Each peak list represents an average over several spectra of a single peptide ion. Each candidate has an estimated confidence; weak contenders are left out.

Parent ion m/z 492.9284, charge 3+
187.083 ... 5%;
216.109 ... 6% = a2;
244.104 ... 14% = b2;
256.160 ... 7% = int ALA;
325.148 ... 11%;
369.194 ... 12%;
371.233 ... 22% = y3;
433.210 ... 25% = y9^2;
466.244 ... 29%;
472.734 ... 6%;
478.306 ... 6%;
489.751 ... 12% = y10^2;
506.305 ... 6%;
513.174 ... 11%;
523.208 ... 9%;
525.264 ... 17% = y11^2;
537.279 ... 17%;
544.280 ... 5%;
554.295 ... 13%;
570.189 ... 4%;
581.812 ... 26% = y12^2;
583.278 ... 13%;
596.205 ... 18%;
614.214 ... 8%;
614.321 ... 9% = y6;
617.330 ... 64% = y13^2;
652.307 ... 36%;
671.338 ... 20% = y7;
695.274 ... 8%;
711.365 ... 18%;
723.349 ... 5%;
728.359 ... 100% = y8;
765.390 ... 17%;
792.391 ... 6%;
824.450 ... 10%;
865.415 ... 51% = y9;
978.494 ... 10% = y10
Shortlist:
1. GWALALHGGAGDVPR (99%)

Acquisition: The specimen is from Zea mays. Peptide fragmentation: CID.